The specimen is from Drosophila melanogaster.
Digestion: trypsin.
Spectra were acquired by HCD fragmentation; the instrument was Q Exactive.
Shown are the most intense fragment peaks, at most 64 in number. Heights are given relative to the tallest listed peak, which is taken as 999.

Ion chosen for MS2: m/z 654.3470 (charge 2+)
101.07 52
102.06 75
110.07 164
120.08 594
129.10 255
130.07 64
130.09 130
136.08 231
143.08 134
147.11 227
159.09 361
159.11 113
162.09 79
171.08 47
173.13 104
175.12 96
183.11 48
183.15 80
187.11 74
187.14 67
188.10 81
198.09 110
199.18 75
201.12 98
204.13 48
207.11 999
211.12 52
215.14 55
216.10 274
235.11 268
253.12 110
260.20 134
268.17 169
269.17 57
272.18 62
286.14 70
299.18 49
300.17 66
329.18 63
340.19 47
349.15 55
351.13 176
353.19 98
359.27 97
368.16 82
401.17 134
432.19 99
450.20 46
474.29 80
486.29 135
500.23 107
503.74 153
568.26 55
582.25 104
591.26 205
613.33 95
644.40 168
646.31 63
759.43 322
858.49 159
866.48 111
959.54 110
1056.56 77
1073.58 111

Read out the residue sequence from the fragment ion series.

The neutral mass of the precursor (m/z 654.3470, 2+) is 1306.679 Da.

Reading the y ions from the C-terminus, with water plus a proton (19.018) as the start:
y1 147.11: +128.09 = K
y2 260.20: +113.09 = L/I
y3 359.27: +99.07 = V
y4 474.29: +115.02 = D
y6 644.40: +170.11 = a gap, perhaps A + V, or G + L/I
y7 759.43: +115.03 = D
y8 858.49: +99.06 = V
y9 959.54: +101.05 = T
y10 1073.58: +114.04 = N
Delta mass, final y ion to intact peptide (MH+): 234.11 = a gap, perhaps A + Y, or F + S, or H + P

b series, N-terminal residue first, counted from a proton (1.007):
b2 235.11: +234.10 = a gap, perhaps A + Y, or F + S, or H + P
b3 349.15: +114.04 = N
b4 450.20: +101.05 = T

From these steps alone: [234.10 Da]NTVD[170.11 Da]DVLK. Each L may be isoleucine.

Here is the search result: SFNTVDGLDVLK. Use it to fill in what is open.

234.10: SF, 234.100 by calculation
170.11: GL, 170.106 by calculation
Its calculated mass is 1306.677 Da, and the precursor gives 1306.679.

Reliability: 99%
Interpreted peaks: 207.11 a2+; 120.08 imm F; 759.43 y7+; 216.10 internal-NT; 235.11 b2+; 129.10 y1-H2O+; 147.11 y1+; 644.40 y6+; 858.49 y8+; 401.17 internal-DGLD; 260.20 y2+; 130.09 y1-NH3+; 1073.58 y10+; 198.09 internal-NT-H2O; 959.54 y9+; 173.13 internal-TV-CO; 432.19 b4-H2O+; 201.12 internal-TV; 359.27 y3+; 188.10 internal-NT-CO; 474.29 y4+; 1056.56 y10-NH3+; 286.14 internal-DGL; 349.15 b3+; 183.11 internal-TV-H2O; 450.20 b4+